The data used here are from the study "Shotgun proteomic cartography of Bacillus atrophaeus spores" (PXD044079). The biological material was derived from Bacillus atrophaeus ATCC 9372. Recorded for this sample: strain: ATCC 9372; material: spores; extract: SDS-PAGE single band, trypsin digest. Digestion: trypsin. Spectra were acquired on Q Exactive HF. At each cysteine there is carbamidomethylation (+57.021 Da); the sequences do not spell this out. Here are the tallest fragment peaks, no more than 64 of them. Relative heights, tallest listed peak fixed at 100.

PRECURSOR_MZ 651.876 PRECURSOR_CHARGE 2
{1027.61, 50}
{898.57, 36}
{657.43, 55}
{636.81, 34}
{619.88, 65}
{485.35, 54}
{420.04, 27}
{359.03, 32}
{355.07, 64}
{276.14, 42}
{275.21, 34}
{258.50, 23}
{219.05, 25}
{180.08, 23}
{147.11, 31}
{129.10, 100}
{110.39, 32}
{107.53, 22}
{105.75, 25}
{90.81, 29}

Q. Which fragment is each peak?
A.
* 129.10 = y1-H2O
* 147.11 = y1
* 275.21 = y2
* 276.14 = b2
* 485.35 = y4
* 619.88 = precursor-CH4SO++
* 657.43 = y6
* 898.57 = y8
* 1027.61 = y9

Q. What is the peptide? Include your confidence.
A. M(+15.99)KEQITAPIKK
Certainty: 99%

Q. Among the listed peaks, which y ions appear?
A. y1, y2, y4, y6, y8 and y9.

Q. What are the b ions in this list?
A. b2.

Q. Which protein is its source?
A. serine-type D-Ala-D-Ala carboxypeptidase (BATR1942_10020, A0ABM5LYH5), residues 332 to 342.